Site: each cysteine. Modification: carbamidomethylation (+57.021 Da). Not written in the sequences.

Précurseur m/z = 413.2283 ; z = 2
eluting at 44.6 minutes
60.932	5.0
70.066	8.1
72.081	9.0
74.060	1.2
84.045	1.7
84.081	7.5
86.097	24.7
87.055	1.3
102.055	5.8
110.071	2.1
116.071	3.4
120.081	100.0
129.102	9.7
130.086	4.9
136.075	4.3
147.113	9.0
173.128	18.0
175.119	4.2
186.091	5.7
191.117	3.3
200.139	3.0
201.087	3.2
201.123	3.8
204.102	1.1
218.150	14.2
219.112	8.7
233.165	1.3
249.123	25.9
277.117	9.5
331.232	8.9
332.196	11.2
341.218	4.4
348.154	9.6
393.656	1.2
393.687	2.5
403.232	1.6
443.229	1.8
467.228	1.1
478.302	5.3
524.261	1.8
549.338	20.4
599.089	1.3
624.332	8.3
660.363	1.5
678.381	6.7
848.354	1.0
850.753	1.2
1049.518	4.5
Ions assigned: 84.05: Imm-E-H2O | 84.08: Imm-K-NH3 | 86.10: Imm-L/I | 102.06: Imm-E | 120.08: Imm-F | 129.10: y1-H2O | 130.09: y1-NH3 | 147.11: y1 | 191.12: int AF-CO | 200.14: y2-H2O | 201.09: int EA | 201.12: y2-NH3 | 218.15: y2 | 219.11: int AF | 249.12: a2 | 277.12: b2 | 331.23: y3 | 332.20: int AFL | 348.15: b3 | 403.23: int AFLA | 478.30: y4 | 549.34: y5 | 660.36: y6-H2O | 678.38: y6
Candidate peptides:
* FEAFLAK 0.99
Modified residues: none; Calculated mass: 824.4432 Da; Mass error: -1.4 ppm; Explained intensity: 76%; Cleavages seen: 6 of 6; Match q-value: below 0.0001; Precursor neutral mass: 824.442 Da; Order not fixed by the main ion series: none

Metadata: Origin (species): Schistosoma mansoni. Sample details: material: esophageal fragment of adult worm; time: adult, 45 days after mouse infection. Enzyme: trypsin. The peptides were measured on Q Exactive HF.